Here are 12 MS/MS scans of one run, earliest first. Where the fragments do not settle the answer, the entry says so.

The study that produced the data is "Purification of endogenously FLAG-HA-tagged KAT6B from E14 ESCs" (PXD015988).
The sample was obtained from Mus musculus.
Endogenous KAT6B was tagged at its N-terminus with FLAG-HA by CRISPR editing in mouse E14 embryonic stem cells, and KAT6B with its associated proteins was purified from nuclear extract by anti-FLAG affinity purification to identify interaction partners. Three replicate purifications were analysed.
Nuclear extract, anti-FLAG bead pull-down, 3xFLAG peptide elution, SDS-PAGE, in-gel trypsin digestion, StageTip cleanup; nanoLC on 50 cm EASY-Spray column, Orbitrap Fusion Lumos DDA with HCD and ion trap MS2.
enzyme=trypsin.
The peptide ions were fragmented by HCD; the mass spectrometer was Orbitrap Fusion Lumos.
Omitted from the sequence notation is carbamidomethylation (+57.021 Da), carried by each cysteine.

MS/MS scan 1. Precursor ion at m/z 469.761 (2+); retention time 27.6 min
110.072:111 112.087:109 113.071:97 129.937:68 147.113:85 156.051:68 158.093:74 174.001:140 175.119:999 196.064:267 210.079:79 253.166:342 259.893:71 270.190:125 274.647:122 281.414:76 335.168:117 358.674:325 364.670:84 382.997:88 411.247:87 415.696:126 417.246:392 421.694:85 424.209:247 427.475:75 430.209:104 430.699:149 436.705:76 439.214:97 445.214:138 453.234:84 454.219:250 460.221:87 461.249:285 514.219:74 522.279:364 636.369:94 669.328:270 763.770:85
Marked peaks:
175.119 → y1
417.246 → y3
669.328 → y5
335.168 → y5 2+
270.190 → b2
522.279 → b4
158.093 → y1-NH3
253.166 → b2-NH3
461.249 → precursor-NH3 2+
110.072 → Imm-H
112.087 → Imm-R-NH3
Best hit: LRHDLER 45%

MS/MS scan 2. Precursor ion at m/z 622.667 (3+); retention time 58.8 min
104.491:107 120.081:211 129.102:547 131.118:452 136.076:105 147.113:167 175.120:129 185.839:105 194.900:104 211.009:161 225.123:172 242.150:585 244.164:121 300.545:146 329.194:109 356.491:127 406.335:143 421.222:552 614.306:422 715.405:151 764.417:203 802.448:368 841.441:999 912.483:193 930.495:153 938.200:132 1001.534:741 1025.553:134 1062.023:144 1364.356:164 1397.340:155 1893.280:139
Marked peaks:
147.113 → y1
244.164 → y2
912.483 → y8
614.306 → b5
841.441 → b8
421.222 → b8 2+
1025.553 → b10
129.102 → y1-H2O
242.150 → internal-GLA
Best hit: RCPSILGGLAPEKDQPK 90%
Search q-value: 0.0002

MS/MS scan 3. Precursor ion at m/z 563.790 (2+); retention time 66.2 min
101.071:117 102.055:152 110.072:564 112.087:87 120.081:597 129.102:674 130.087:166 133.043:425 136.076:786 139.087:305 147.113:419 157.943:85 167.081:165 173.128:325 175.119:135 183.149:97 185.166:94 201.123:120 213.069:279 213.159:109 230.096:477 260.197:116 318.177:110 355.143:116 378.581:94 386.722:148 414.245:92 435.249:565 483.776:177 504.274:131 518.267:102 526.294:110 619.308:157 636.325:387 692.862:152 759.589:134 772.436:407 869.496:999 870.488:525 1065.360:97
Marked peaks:
147.113 → y1
260.197 → y2
772.436 → y7
386.722 → y7 2+
869.496 → y8
435.249 → y8 2+
483.776 → y9 2+
355.143 → b3
636.325 → b6
129.102 → y1-H2O
130.087 → y1-NH3
133.043 → a1
230.096 → a2
Best hit: CPPPLACALK 99%
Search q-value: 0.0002

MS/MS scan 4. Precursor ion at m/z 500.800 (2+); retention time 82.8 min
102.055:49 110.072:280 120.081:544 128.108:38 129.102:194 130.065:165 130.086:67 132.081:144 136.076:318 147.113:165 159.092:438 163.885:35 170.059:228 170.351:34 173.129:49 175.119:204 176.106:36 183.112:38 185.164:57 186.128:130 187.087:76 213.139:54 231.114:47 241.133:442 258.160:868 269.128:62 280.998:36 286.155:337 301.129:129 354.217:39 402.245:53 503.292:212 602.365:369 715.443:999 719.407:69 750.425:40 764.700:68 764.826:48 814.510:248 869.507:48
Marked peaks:
175.119 → y1
402.245 → y4
503.292 → y5
602.365 → y6
715.443 → y7
814.510 → y8
286.155 → b2
258.160 → a2
159.092 → Imm-W
Best hit: WVLVTAGVR 99%
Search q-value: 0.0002

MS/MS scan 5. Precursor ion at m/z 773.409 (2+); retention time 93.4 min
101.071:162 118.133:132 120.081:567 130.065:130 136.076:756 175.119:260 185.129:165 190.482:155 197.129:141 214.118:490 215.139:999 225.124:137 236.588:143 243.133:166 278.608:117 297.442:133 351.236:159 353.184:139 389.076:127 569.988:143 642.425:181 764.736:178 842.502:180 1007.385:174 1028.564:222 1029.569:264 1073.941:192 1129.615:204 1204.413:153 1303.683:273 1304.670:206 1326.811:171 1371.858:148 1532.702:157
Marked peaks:
175.119 → y1
642.425 → y6
842.502 → y8
1028.564 → y10
1129.615 → y11
1303.683 → y13
243.133 → b2
225.124 → b2-H2O
215.139 → a2
1029.569 → y10 isotope
Best hit: EISSTGEEALALAVR 90%
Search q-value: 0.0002

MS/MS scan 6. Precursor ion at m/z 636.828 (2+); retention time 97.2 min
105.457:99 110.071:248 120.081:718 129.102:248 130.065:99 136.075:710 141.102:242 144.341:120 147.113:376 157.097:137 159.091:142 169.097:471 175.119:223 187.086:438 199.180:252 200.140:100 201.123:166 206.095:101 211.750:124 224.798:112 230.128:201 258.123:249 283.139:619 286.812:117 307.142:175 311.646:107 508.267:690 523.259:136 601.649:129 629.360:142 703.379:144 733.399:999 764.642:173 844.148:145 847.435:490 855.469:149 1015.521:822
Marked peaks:
175.119 → y1
523.259 → y5
733.399 → y7
847.435 → y8
1015.521 → y10
508.267 → y10 2+
258.123 → b2
230.128 → a2
141.102 → internal-PA-CO
169.097 → internal-PA
283.139 → internal-PAN
120.081 → Imm-F
159.091 → Imm-W
Best hit: AWPANPLGFGSR 90%
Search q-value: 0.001

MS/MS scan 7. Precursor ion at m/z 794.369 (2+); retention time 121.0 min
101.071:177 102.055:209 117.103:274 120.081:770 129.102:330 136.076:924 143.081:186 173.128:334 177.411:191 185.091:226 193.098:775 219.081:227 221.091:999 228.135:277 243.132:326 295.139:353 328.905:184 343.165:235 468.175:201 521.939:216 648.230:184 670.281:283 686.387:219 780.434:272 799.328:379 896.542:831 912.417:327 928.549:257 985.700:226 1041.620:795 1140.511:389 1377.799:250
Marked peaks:
670.281 → y5
799.328 → y6
912.417 → y7
1140.511 → y9
221.091 → b2
129.102 → y1-H2O
193.098 → a2
228.135 → internal-VQ
243.132 → internal-LE
101.071 → Imm-Q
102.055 → Imm-E
120.081 → Imm-F
136.076 → Imm-Y
Best hit: GYVQDLLECFSEK 90%
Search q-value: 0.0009

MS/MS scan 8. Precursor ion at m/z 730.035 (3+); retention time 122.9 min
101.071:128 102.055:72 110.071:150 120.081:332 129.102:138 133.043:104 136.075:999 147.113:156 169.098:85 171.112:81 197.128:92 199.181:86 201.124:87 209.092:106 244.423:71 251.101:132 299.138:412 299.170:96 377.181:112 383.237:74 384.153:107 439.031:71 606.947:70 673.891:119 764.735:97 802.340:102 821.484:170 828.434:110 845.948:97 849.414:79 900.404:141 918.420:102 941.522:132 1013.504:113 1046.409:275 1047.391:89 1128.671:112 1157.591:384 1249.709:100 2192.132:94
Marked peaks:
147.113 → y1
383.237 → y3
828.434 → y7
941.522 → y8
1157.591 → y10
918.420 → b8
129.102 → y1-H2O
209.092 → b2-NH3
900.404 → b8-H2O
1013.504 → b9-H2O
101.071 → a1
197.128 → internal-PV
251.101 → internal-SY
102.055 → Imm-E
110.071 → Imm-H
133.043 → Imm-C(cam)
136.075 → Imm-Y
Best hit: QPVSYEDVITDLCATLHVK 90%
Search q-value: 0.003

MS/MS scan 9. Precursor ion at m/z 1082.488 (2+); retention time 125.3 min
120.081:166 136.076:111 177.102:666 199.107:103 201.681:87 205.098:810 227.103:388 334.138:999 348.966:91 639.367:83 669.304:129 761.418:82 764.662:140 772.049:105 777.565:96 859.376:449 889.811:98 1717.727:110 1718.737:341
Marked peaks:
669.304 → y5
1717.727 → y14
859.376 → y14 2+
205.098 → b2
334.138 → b3
177.102 → a2
199.107 → internal-PE-CO
227.103 → internal-PE
120.081 → Imm-F
136.076 → Imm-Y
Best hit: GFEIPEFGDNLEFTYEEK 60%

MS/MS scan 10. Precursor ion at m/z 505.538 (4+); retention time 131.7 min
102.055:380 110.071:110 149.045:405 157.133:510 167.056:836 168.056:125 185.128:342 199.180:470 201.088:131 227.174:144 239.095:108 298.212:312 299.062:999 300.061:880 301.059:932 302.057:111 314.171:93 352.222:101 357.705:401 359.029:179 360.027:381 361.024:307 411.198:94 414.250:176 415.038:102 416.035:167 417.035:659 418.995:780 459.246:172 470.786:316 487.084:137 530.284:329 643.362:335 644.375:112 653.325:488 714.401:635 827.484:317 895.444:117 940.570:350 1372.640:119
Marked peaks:
459.246 → y3
530.284 → y4
643.362 → y5
714.401 → y6
357.705 → y6 2+
827.484 → y7
414.250 → y7 2+
940.570 → y8
470.786 → y8 2+
411.198 → b4
653.325 → b6
895.444 → b8
644.375 → b12-H2O 2+
298.212 → internal-AIL
314.171 → internal-LEA
102.055 → Imm-E
110.071 → Imm-H
Best hit: VSHSLELEAILLALAHFR 99%
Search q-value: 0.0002

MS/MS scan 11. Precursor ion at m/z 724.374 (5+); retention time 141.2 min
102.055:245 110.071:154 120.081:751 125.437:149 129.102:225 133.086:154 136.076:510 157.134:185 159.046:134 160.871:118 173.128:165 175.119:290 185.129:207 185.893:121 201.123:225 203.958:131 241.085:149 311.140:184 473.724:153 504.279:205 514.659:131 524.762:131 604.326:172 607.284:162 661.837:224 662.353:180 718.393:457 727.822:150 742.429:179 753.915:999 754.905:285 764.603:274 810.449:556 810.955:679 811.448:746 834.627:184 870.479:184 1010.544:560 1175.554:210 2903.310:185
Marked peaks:
175.119 → y1
742.429 → y6
870.479 → y7
504.279 → y8 2+
604.326 → y10 2+
718.393 → y12 2+
753.915 → y13 2+
810.449 → y14 2+
1010.544 → y18 2+
473.724 → b8 2+
1175.554 → b10
157.134 → internal-IA-CO
173.128 → internal-TV-CO
185.129 → internal-IA
201.123 → internal-TV
311.140 → internal-FY
102.055 → Imm-E
110.071 → Imm-H
120.081 → Imm-F
136.076 → Imm-Y
810.955 → y14 2+ isotope
Best hit: KDTLTEEETQFYIAETVLAIDSIHQLGFIHR 90%
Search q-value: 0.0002

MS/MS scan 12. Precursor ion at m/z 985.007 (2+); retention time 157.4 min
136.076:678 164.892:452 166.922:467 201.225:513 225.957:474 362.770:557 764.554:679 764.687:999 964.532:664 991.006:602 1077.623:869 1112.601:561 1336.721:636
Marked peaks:
964.532 → y8
1077.623 → y9
1336.721 → y11
136.076 → Imm-Y
Best hit: SALTEMCVLYDVLSIVR 60%